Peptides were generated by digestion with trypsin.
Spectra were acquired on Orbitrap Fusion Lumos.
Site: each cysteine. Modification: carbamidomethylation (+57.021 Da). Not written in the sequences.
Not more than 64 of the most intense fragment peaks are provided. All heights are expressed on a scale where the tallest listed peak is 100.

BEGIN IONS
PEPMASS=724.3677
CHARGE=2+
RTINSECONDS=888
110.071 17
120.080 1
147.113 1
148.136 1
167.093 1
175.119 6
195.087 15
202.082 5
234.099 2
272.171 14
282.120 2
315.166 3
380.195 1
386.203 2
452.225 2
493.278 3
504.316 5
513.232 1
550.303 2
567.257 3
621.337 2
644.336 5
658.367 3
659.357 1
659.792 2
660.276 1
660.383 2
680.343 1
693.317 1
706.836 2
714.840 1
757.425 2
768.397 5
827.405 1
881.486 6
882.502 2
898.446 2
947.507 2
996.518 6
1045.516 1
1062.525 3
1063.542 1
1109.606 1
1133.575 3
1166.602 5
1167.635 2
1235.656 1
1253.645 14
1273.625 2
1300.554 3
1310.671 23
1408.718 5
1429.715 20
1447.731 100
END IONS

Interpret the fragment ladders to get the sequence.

Precursor: m/z 724.3677; charge: 2+; neutral mass: 1446.721 Da.

The y series goes from the C-terminus, and its starting value is water plus a proton (19.018):
y1 175.119: +156.101 = R
y(n) 550.303: +375.184 = residues not identified by this step
y(n) 621.337: +71.034 = A
y(n) 768.397: +147.060 = F
y(n) 881.486: +113.089 = L/I
y(n) 996.518: +115.032 = D
y(n) 1109.606: +113.088 = L/I
y(n) 1253.645: +144.039 = tentatively G + S, order unknown
y(n) 1310.671: +57.026 = G
Final y -> MH+: 137.06 = H

Start at 1.007 (a proton) and follow the b series from the N-terminus:
b2 195.087: +194.080 = tentatively G + H, order unknown
b3 282.120: +87.033 = S
b5 452.225: +170.105 = tentatively A + V, or G + L/I, order unknown
b6 567.257: +115.032 = D
b7 680.343: +113.086 = L/I
b8 827.405: +147.062 = F
b9 898.446: +71.041 = A
b10 1045.516: +147.070 = F
b12 1273.625: +228.109 = tentatively D + L/I, or E + V, or M + P, order unknown
Going from the last b ion to the whole peptide (MH+ minus water): 156.09 = R

Joining the ladders at b 282.120 and y 1109.606: 57.01 = G

Sequence with mass gaps: HGSGLDLFAF<228.109>R. L is written for L/I.

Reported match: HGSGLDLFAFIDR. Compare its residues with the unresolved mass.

ID accounts for the 228.109 gap (calc. 228.111).
Peptide mass: 1446.726 Da (calculated).

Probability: 0.99
Annotation: precursor 1447.731, y(12) 1310.671, H immonium 110.071, b(2) 195.087, y(11) 1253.645, y(1) 175.119, y(8) 996.518, y(7) 881.486, internal-GSG 202.082, y(10) 1166.602, y(6) 768.397, internal-GSGL 315.166, b(6) 567.257, y(5) 621.337, b(3) 282.120, b(9) 898.446, b(5) 452.225, y(4) 550.303, b(12) 1273.625, y(3)-NH3 386.203, a(2) 167.093, F immonium 120.080, b(10) 1045.516, b(8) 827.405, y(9) 1109.606, b(7) 680.343, y(11)-H2O 1235.656